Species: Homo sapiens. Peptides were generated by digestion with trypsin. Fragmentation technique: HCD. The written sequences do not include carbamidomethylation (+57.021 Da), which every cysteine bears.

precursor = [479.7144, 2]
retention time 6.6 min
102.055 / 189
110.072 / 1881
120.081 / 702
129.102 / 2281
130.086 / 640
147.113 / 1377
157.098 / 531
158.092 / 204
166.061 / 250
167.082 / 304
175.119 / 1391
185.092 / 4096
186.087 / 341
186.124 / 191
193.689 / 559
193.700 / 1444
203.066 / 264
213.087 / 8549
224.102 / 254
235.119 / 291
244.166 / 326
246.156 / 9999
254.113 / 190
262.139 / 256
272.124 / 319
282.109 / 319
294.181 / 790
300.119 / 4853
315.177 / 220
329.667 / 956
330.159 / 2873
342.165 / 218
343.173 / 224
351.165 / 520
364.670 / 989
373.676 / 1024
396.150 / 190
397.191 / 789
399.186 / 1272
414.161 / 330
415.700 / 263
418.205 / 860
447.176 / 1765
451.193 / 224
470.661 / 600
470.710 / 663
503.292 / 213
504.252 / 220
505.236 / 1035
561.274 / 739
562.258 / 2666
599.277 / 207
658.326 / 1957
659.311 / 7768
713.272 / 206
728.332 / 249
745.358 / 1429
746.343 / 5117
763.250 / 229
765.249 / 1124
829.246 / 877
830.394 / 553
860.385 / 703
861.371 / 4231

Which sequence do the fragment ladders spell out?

The precursor sits at m/z 479.7144 with charge 2+, so the neutral mass is 957.414 Da.

y series | from C-terminus | start H2O + H+ (19.018):
y1 175.119: +156.101 = R
y2 246.156: +71.037 = A
y4 418.205: +172.049 = a gap that may be D + G (this step gives no order)
y5 505.236: +87.031 = S
y6 562.258: +57.022 = G
y7 659.311: +97.053 = P
y8 746.343: +87.032 = S
y9 861.371: +115.028 = D
Interval from the last y ion to the full peptide (MH+): 97.05 = P

b ladder, starting at 1.007 for a proton, read from the N-terminus:
b2 213.087: +212.080 = a gap that may be D + P (this step gives no order)
b3 300.119: +87.032 = S
b 713.272: +413.153 = a gap of unknown composition
Mass difference, last b ion to MH+ minus H2O: 227.14 = a gap that may be A + R, or L/I + N, or Q + V (this step gives no order)

From these steps alone: PDSPGS[172.049]AR.

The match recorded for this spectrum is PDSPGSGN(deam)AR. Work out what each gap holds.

The gap of 172.049 is GN(deam), calculated 172.048.
Whole peptide: calculated 957.415 Da, measured 957.414.

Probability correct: 99%
Assignments:
158.092,y1-NH3
175.119,y1
185.092,a2
203.066,internal DS
213.087,b2
246.156,y2
272.124,a3
282.109,b3-H2O
300.119,b3
330.159,y7^2+
343.173,y3-H2O
364.670,y8-H2O^2+
373.676,y8^2+
414.161,internal PGSGN(deam)
418.205,y4
470.710,prec-H2O^2+
505.236,y5
562.258,y6
659.311,y7
713.272,b8
728.332,y8-H2O
746.343,y8
861.371,y9